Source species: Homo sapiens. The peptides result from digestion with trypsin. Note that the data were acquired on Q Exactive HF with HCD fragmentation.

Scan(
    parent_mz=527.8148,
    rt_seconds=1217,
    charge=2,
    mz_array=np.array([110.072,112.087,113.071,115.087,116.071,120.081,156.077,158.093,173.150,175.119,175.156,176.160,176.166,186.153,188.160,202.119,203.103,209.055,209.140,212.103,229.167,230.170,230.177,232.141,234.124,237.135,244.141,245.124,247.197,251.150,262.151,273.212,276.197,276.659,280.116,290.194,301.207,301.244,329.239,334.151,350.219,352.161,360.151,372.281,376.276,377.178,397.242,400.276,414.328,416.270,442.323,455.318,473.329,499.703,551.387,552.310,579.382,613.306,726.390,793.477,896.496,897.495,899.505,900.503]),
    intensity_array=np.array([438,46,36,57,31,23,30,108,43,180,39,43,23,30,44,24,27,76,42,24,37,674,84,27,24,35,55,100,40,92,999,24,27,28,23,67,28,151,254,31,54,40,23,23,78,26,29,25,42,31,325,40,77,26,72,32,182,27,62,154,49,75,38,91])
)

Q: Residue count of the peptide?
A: 7 residues long.

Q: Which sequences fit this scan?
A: (tmt)-VLHVDSR
Confidence in the match: 0.99

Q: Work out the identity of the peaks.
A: 110.072 imm(H), 112.087 imm(R-NH3), 158.093 y1-NH3, 175.119 y1, 209.140 HV-CO internal, 230.170 cleaved tag, 237.135 HV internal, 244.141 y2-H2O, 245.124 y2-NH3, 251.150 LH internal, 262.151 y2, 301.244 a1, 329.239 b1, 350.219 LHV internal, 352.161 HVD internal, 360.151 y3-NH3, 377.178 y3, 397.242 b5^2+, 414.328 a2, 442.323 b2, 551.387 a3, 579.382 b3, 613.306 y5, 726.390 y6, 793.477 b5